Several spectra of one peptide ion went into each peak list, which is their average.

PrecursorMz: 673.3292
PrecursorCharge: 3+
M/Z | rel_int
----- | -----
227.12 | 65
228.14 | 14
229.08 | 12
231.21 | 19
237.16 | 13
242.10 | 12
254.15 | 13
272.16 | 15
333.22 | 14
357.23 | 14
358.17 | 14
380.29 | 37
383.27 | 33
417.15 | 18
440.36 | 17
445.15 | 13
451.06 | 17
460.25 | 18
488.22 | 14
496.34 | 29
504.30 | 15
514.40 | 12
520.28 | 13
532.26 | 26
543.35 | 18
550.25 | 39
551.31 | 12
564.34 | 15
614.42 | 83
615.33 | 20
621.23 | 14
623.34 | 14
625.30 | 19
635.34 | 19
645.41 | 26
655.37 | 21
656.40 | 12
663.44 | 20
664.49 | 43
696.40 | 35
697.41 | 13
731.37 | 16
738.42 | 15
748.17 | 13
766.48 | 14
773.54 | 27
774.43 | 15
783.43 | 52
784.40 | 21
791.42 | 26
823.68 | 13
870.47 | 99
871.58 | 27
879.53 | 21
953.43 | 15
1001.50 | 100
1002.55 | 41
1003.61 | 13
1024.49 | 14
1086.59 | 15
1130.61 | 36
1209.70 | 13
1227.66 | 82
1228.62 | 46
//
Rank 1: VATYDLQPEMSSAEL[Label:13C(6)]TEK, 0.99
Modifications: a heavy SILAC label on L15 | Calculated monoisotopic mass: 2016.9657 Da | Source protein: 2,3-bisphosphoglycerate-independent phosphoglycerate mutase (gpmI, P37689) | Protein positions: 365-382 | Species: Escherichia coli | Order taken from the database: V1-T3, Y4-D5, L15-K18
Ion assignments: y4+ at 496.34; y5+ at 625.30; y6+ at 696.40; y7+ at 783.43; y8+ at 870.47; y9+ at 1001.50; y10+ at 1130.61; y11+ at 1227.66; y11++ at 614.42; b3+ at 272.16; b5+ at 550.25; b6+ at 663.44; b7+ at 791.42; b3-H2O+ at 254.15; b4-H2O+ at 417.15; b5-H2O+ at 532.26; b6-H2O+ at 645.41; a6+ at 635.34; b5+ M+1 at 551.31; y7+ M+1 at 784.40; y8+ M+1 at 871.58; y9+ M+1 at 1002.55; y11+ M+1 at 1228.62

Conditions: The origin of the sample is Escherichia coli. How were the ions fragmented? By HCD. The fragment scans are low resolution (about ±0.5 m/z).